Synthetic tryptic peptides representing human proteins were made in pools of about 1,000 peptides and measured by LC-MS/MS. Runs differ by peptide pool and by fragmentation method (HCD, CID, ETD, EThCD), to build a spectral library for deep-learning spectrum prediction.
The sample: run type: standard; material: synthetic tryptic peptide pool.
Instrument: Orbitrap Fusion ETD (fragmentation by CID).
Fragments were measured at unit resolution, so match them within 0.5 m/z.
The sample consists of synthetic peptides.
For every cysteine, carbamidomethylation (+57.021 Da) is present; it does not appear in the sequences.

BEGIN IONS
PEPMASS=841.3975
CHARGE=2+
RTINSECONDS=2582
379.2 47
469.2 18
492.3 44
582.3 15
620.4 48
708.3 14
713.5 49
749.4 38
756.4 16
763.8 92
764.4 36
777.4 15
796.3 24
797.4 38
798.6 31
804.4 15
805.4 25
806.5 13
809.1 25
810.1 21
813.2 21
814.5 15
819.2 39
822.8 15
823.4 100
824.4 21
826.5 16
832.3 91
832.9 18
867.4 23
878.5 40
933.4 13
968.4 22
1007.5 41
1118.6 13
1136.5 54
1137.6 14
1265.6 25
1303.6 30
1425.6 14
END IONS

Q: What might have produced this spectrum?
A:
- [Acetyl]-LTCEEEEEKIFGR (0.85)

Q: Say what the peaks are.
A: 379.2 (y3+); 492.3 (y4+); 620.4 (y5+); 713.5 (y11++); 749.4 (y6+); 763.8 (y12++); 804.4 (b6+); 832.3 (precursor-H2O++); 878.5 (y7+); 933.4 (b7+); 1007.5 (y8+); 1118.6 (y9-H2O+); 1136.5 (y9+); 1137.6 (y9+ M+1); 1265.6 (y10+); 1303.6 (b10+); 1425.6 (y11+)

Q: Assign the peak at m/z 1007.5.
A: m/z 1007.5 is identified as y8+, representing the last 8 residues (EEEKIFGR), charge 1+.

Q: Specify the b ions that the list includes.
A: b6, b7 and b10.

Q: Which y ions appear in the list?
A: y3, y4, y5, y6, y7, y8, y9, y10, y11 and y12.